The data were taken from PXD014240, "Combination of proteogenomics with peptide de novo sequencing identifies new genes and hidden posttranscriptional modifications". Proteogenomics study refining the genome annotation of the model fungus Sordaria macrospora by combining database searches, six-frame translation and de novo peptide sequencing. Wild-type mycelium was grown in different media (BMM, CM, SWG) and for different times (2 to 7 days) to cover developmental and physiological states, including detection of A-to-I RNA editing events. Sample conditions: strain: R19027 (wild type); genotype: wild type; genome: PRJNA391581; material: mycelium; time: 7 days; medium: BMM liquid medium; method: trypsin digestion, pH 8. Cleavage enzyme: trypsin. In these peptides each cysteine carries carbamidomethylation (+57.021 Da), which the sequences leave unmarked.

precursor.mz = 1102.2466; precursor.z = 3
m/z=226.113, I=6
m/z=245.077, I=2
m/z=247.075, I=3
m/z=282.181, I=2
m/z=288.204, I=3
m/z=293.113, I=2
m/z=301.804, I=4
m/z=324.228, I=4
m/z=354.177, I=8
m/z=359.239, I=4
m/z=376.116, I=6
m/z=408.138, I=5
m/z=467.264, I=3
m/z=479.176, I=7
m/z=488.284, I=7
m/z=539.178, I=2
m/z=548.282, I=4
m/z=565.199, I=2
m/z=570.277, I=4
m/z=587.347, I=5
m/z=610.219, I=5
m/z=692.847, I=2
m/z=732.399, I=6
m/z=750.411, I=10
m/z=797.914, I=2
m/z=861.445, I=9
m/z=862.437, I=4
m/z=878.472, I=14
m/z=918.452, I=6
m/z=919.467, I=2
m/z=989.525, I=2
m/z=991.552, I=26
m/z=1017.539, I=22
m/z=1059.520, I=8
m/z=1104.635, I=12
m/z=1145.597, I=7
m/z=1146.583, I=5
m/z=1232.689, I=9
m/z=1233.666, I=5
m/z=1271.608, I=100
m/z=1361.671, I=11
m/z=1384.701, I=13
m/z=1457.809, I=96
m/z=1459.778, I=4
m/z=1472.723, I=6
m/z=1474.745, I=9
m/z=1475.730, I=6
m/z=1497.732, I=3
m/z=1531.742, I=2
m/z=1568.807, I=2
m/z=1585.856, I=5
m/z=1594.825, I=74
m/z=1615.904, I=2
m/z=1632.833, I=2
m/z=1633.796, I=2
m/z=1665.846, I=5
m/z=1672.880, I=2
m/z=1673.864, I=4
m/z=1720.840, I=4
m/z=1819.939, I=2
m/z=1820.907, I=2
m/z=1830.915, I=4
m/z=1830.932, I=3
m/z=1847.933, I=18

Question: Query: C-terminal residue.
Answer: R = arginine.

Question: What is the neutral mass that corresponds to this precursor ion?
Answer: Subtract 1.00728 from the m/z and multiply the result by 3: 3303.718 Da.

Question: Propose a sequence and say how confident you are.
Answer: RLYDALEGVQSELGTSQPQQIIQYVEALR (99%)

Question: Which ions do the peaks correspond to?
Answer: 288.204 [y2]; 359.239 [y3]; 488.284 [y4]; 587.347 [y5]; 750.411 [y6]; 878.472 [y7]; 991.552 [y8]; 1104.635 [y9]; 1232.689 [y10]; 1457.809 [y12]; 1585.856 [y13]; 1672.880 [y14]; 548.282 [b4]; 732.399 [b6]; 861.445 [b7]; 918.452 [b8]; 1017.539 [b9]; 1145.597 [b10]; 1361.671 [b12]; 1474.745 [b13]; 1632.833 [b15]; 1847.933 [b17]; 1830.915 [b17-NH3]; 354.177 [internal QPQ]; 467.264 [internal PQQI]

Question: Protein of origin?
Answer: Ribosomal protein subunit S4 (SMACR_06066, A0A8S8ZKZ9), residues 236 to 264.

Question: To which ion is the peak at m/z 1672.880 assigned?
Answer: What appears at m/z 1672.880 is y14, namely the last 14 residues (SQPQQIIQYVEALR), charge 1+.